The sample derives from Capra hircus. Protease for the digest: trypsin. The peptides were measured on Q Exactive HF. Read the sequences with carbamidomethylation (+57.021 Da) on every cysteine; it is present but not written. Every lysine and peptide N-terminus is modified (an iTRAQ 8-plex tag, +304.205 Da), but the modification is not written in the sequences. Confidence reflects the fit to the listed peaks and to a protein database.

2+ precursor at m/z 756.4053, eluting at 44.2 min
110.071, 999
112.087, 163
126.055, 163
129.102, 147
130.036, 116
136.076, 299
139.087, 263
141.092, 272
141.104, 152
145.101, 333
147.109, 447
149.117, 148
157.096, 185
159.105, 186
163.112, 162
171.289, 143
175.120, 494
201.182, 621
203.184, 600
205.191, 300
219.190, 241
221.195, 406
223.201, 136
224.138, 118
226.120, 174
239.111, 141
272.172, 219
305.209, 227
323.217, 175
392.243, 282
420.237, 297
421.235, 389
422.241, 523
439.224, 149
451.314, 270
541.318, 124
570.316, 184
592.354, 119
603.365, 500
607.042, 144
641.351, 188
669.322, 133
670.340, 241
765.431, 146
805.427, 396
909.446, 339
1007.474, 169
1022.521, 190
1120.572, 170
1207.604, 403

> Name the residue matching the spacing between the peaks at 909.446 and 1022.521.
Measured gap 113.075 versus residue mass 113.084: a match to leucine or isoleucine (L/I).

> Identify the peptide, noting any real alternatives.
SLSDSDLLAMR - 99%

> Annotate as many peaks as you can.
| m/z | ion |
|---|---|
| 603.37 | y5 |
| 175.12 | y1 |
| 805.43 | y7 |
| 909.45 | b6 |
| 392.24 | b1 |
| 1022.52 | b7 |
| 1120.57 | y10 |
| 1007.47 | y9 |
| 112.09 | imm. R-NH3 |
| 592.35 | b3 |